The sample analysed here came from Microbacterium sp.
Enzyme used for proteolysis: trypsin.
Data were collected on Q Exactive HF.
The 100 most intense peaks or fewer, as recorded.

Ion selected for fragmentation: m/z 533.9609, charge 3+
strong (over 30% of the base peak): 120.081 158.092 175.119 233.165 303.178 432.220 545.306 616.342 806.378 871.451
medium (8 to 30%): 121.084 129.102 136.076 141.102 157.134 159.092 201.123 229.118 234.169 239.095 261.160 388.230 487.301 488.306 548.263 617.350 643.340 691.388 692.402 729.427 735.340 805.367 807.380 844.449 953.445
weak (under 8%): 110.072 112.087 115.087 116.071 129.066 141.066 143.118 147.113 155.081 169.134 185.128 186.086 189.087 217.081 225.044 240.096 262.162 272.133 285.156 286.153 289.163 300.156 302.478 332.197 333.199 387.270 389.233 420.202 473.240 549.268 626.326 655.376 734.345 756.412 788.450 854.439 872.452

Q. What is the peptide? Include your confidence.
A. TDKQGIIDIALEGAR
Posterior probability: 0.99

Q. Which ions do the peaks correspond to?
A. 112.087 -> immonium R-NH3, 129.066 -> internal GA, 157.134 -> internal IA-CO, 158.092 -> y1-NH3, 175.119 -> y1, 185.128 -> internal IA, 186.086 -> internal QG, 189.087 -> a2, 201.123 -> internal ID-CO, 217.081 -> b2, 229.118 -> internal ID, 286.153 -> y3-NH3, 300.156 -> internal DIA, 303.178 -> y3, 432.220 -> y4, 473.240 -> b4, 545.306 -> y5, 616.342 -> y6, 617.350 -> y6 iso1, 643.340 -> b6, 692.402 -> y13²⁺, 729.427 -> y7, 844.449 -> y8, 871.451 -> b8, 872.452 -> b8 iso1
Probably mixed in: IFAWQGMGR, 2+, precursor 533.27. Ions: 261.160 -> b2, 332.197 -> b3, 420.202 -> y4, 548.263 -> y5, 734.345 -> y6